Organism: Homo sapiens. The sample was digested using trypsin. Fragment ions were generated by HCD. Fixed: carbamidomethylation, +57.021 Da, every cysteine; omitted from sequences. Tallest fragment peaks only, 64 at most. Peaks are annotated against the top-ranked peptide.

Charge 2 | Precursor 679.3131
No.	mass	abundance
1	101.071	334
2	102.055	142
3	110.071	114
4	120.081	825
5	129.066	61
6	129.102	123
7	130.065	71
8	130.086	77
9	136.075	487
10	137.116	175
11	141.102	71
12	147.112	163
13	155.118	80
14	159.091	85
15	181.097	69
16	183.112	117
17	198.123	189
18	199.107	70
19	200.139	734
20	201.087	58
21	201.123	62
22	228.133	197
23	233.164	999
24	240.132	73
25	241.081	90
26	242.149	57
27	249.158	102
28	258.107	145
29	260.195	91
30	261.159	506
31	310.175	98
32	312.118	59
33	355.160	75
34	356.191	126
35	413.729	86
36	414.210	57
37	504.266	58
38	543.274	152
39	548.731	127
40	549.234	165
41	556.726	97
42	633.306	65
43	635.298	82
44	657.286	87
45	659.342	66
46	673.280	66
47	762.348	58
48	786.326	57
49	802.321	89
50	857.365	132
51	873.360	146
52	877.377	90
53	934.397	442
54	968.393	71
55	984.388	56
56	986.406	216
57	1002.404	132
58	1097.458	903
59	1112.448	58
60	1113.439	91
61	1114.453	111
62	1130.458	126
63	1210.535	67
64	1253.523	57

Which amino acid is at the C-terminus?
K (lysine).

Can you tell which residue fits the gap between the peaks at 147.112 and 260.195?
Subtraction gives 113.083, which matches the residue mass of leucine or isoleucine (L/I) (113.084).

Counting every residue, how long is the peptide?
Residue count: 11.

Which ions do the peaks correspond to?
102.06,Imm-E
120.08,Imm-F
129.10,y1-18
130.09,y1-17
136.08,Imm-Y
147.11,y1
233.16,a2
260.20,y2
261.16,b2
504.27,y4
549.23,y9^2
633.31,y5
762.35,y6
877.38,y7
934.40,y8
1097.46,y9
1210.54,y10

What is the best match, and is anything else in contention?
* FLYGDEEEDLK, 0.99

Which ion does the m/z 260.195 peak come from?
m/z 260.195 is labelled y2, which refers to the last 2 residues (LK), charge 1+.